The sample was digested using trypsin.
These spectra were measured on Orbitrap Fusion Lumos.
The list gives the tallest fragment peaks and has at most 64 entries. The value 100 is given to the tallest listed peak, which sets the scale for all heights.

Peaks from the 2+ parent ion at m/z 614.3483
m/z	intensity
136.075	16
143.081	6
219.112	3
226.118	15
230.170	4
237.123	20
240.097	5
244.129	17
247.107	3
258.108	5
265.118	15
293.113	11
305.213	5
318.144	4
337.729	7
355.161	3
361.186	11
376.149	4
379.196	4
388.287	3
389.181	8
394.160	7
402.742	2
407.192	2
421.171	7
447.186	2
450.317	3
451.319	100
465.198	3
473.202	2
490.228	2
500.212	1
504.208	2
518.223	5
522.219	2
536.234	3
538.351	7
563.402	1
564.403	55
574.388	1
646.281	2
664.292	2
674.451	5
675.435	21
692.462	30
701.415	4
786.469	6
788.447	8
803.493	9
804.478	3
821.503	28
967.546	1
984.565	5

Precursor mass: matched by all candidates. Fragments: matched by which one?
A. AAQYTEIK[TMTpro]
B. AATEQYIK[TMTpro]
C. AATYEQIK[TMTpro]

Candidate C, AATYEQIK[TMTpro]. How many b and y ions does each candidate match? 4 for A, 6 for B and 10 for C.

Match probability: 99%
Annotated peaks:
m/z 136.08: Y immonium
m/z 143.08: b2
m/z 226.12: b3-H2O
m/z 237.12: TY-CO internal
m/z 240.10: EQ-H2O internal
m/z 244.13: b3
m/z 247.11: TY-H2O internal
m/z 258.11: EQ internal
m/z 265.12: TY internal
m/z 293.11: YE internal
m/z 305.21: cleaved tag
m/z 376.15: TYE-H2O internal
m/z 379.20: a4
m/z 389.18: b4-H2O
m/z 394.16: TYE internal
m/z 402.74: y4-NH3++
m/z 407.19: b4
m/z 421.17: YEQ internal
m/z 451.32: y1
m/z 465.20: ATYE internal
m/z 518.22: b5-H2O
m/z 522.22: TYEQ internal
m/z 536.23: b5
m/z 564.40: y2
m/z 646.28: b6-H2O
m/z 664.29: b6
m/z 674.45: y3-H2O
m/z 675.44: y3-NH3
m/z 692.46: y3
m/z 803.49: y4-H2O
m/z 804.48: y4-NH3
m/z 821.50: y4
m/z 967.55: y5-NH3
m/z 984.57: y5